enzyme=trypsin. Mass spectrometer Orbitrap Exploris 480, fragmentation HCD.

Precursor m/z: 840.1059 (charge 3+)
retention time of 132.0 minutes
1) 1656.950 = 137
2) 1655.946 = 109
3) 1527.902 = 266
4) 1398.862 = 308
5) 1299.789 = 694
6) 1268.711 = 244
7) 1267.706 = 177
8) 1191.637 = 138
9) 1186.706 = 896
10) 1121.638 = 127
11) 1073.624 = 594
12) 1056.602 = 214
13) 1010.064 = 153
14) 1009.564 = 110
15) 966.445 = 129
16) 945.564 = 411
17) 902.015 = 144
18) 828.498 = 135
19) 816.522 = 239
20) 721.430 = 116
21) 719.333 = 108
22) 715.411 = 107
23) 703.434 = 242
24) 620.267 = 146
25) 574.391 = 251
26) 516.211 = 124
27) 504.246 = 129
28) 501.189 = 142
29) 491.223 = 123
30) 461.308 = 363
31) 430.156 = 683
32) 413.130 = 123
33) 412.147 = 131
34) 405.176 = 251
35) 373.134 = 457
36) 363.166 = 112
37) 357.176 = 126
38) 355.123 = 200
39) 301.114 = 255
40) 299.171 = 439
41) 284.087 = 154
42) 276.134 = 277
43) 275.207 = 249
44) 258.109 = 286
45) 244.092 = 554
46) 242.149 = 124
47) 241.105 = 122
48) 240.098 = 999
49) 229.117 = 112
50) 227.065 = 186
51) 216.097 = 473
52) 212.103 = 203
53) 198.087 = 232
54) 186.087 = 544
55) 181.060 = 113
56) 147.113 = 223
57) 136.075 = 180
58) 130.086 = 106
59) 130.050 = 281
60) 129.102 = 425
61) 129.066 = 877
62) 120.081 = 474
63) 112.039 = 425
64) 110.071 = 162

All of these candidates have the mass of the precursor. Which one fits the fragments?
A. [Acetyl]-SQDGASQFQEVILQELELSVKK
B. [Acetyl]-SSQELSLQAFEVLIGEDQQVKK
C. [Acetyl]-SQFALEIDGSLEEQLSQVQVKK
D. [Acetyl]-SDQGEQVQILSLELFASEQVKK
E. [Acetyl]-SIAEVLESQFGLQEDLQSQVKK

Option A: [Acetyl]-SQDGASQFQEVILQELELSVKK. Matching b and y ions: 20 for A, 3 for B, 5 for C, 5 for D and 3 for E.

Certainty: high, 99%
What each peak is: 240.098 b2-H2O; 1186.706 y10; 129.066 int(GA); 1299.789 y11; 430.156 b4; 1073.624 y9; 244.092 int(QD); 120.081 immonium F; 216.097 int(SQ); 373.134 b3; 129.102 y1-H2O; 945.564 y8; 461.308 y4; 1398.862 y12; 258.109 b2; 130.050 b1; 276.134 int(QF); 1527.902 y13; 301.114 int(QDG); 574.391 y5; 405.176 int(FQE); 275.207 y2; 703.434 y6; 816.522 y7; 198.087 int(SQ-H2O); 147.113 y1; 1056.602 y9-NH3; 355.123 b3-H2O; 1010.064 y17^2+ iso1; 902.015 y15^2+; 501.189 b5; 1656.950 y14 iso1; 412.147 b4-H2O; 504.246 int(FQEV); 357.176 int(QEV); 242.149 int(LQ); 491.223 int(SQFQ); 413.130 b4-NH3; 363.166 int(SQF); 229.117 int(EV); 1009.564 y17^2+; 1655.946 y14; 130.086 y1-NH3